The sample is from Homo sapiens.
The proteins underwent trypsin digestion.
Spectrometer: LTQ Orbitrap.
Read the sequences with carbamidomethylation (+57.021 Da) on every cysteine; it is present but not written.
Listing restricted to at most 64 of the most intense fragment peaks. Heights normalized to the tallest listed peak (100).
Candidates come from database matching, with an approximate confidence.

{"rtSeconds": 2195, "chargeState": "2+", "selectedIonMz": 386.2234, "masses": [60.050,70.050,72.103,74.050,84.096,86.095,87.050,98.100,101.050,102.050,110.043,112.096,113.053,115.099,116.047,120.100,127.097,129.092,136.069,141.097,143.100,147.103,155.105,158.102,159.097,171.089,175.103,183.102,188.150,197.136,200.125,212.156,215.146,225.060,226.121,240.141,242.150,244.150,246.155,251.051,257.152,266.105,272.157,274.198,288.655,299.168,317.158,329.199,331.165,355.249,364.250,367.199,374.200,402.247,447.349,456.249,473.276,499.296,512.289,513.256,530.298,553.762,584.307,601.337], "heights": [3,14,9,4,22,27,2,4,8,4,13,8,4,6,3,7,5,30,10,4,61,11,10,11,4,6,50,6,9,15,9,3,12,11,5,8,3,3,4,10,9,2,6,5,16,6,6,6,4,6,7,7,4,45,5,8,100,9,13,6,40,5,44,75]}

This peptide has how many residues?
8 residues.

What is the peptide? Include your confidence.
GIAGQVAR, 85%

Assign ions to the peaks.
473.276 y4+, 601.337 y6+, 584.307 y6-NH3+, 530.298 y5+, 86.095 L/I immonium, 456.249 y4-NH3+, 299.168 b4+, 246.155 y2+, 242.150 b3+

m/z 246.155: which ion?
The signal at m/z 246.155 is annotated y2+: the last 2 residues (AR), charge 1+.

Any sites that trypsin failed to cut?
There are none.

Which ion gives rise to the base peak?
The ion observed at m/z 473.276 is y4+. It represents the last 4 residues (QVAR), charge 1+.

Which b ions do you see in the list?
b3 and b4.